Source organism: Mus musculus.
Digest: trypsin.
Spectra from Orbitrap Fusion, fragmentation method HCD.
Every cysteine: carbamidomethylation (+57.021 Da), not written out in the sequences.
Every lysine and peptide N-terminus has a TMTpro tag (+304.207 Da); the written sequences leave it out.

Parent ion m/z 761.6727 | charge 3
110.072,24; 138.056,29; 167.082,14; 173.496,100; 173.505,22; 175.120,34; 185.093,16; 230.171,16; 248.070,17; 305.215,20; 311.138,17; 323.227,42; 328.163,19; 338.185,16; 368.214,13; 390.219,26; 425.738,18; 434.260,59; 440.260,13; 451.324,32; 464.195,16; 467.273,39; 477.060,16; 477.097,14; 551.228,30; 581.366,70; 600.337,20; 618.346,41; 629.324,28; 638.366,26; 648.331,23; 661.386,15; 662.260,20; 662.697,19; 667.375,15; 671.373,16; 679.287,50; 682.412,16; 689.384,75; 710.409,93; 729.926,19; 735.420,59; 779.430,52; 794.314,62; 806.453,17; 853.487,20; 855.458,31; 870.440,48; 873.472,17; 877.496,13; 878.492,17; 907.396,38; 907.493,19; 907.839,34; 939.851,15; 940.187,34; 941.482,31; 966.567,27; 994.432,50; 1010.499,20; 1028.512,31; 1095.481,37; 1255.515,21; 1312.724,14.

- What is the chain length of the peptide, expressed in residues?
  It has 16 residues.

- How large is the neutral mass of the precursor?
  Neutral mass: 2281.996 Da; formula: (m/z − 1.00728) × 3.

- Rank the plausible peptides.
  #1 YLECASCTSLDQSCER | 0.99

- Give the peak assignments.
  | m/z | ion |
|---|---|
| 710.41 | b3 |
| 581.37 | b2 |
| 794.31 | y6 |
| 679.29 | y5 |
| 994.43 | y8 |
| 870.44 | b4 |
| 907.40 | y7 |
| 1095.48 | y9 |
| 175.12 | y1 |
| 1028.51 | b6 |
| 941.48 | b5 |
| 551.23 | y4 |
| 1255.52 | y10 |
| 1010.50 | b6-18 |
| 662.26 | y5-17 |
| 305.22 | cleaved tag |
| 682.41 | a3 |
| 464.20 | y3 |

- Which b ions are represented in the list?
  b2, b3, b4, b5 and b6.

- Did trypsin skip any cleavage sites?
  No.

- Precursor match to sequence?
  m/z calculated: 761.6719. Resulting error: +1.1 ppm.